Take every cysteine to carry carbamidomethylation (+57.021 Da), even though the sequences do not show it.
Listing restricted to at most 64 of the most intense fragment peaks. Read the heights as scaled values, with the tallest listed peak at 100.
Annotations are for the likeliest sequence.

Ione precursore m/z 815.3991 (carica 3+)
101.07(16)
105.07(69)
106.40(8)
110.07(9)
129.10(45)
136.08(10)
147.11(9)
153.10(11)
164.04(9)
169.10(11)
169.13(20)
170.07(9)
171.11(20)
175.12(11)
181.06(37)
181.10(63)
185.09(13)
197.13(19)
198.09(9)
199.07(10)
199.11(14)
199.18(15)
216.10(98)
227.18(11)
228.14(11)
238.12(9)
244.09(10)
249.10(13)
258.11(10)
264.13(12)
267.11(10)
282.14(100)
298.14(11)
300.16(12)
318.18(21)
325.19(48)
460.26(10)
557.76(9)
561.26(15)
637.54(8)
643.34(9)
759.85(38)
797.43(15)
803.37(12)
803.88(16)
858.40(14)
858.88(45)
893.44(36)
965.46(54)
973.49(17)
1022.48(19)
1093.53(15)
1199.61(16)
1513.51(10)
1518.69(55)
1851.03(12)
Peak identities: 147.11 y1 | 318.18 y3 | 561.26 y5 | 893.44 y8 | 1022.48 y9 | 1093.53 y10 | 1518.69 y14 | 759.85 y14(2+) | 803.37 y15(2+) | 965.46 y18(2+) | 216.10 b2 | 129.10 y1-H2O | 858.40 y16-H2O(2+) | 858.88 y16-NH3(2+) | 198.09 b2-H2O | 199.07 b2-NH3 | 258.11 AEG internal | 298.14 PAE internal | 101.07 imm. Q
Match: SQPTTPVQSPAEQAEGFKNEGNK
Confidence in the match: 0.90
Molecular formula: C103H162N30O39 | Precursor error: +5.7 ppm | Share of listed intensity explained: 43% | Cleavages seen: 10 of 22 | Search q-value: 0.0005 | Protein match: DNAJ domain-containing protein (NCU00170, Q7RXN8) | Protein's organism: Neurospora crassa | Order not shown by the fragments: S1-Q2, P3-T5, P6-Q8, P10-Q13, G16-K18, N19-E20, G21-N22

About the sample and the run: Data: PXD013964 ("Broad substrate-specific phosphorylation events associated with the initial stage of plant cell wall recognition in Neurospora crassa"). The sample analysed here came from Neurospora crassa. Recorded for this sample: strain: FGSC 2489; genotype: wild type; medium: Vogel's salts, pre-grown on 2% sucrose; treatment: cellobiose; dose: 0.5%; time: 2 minute. The protease here was trypsin. The mass spectrometer used for acquisition was Q Exactive.